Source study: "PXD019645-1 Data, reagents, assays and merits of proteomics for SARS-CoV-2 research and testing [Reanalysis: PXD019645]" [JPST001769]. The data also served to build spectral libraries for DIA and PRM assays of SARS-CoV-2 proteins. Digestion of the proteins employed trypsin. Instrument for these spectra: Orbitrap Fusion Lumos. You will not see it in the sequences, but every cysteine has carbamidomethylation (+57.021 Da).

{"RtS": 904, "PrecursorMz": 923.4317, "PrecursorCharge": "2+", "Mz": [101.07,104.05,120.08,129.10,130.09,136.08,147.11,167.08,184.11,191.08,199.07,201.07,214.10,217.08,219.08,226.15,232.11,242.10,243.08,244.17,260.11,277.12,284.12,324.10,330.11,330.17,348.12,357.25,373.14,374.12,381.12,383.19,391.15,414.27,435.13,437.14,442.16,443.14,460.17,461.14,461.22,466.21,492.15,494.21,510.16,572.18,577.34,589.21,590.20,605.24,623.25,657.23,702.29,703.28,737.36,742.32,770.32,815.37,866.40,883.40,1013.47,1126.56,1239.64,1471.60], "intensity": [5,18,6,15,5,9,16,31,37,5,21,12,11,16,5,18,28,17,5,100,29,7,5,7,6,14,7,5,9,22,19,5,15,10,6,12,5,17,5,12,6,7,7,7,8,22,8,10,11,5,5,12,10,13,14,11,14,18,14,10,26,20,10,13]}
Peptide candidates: {"QMMSELLFECYGIPK": "99%"}
Chemical formula: C82H128N18O24S3 | Mass error: -1.2 ppm | Explained intensity: 73% | Bonds covered: 12 of 14 | Order not fixed by the main ion series: Q1-M2, S4-E5
Ions assigned: a1 at 101.07, immonium M at 104.05, immonium F at 120.08, y1-H2O at 129.10, y1-NH3 at 130.09, immonium Y at 136.08, y1 at 147.11, int(MS-CO) at 191.08, int(SE-H2O) at 199.07, int(MS-H2O) at 201.07, int(SE) at 217.08, int(MS) at 219.08, y2-H2O at 226.15, a2 at 232.11, b2-H2O at 242.10, b2-NH3 at 243.08, y2 at 244.17, b2 at 260.11, int(FE) at 277.12, int(CY) at 324.10, int(MSE-H2O) at 330.11, int(SEL) at 330.17, int(MSE) at 348.12, y3 at 357.25, b3-H2O at 373.14, b3-NH3 at 374.12, int(CYG) at 381.12, b3 at 391.15, y4 at 414.27, b4-H2O at 460.17, int(CYGI) at 494.21, int(ECYG) at 510.16, y5 at 577.34, b5-H2O at 589.21, b5-NH3 at 590.20, b6-H2O at 702.29, b6-NH3 at 703.28, y6 at 737.36, b7-H2O at 815.37, y7 at 866.40, y8 at 1013.47, y9 at 1126.56, y10 at 1239.64, b12-H2O at 1471.60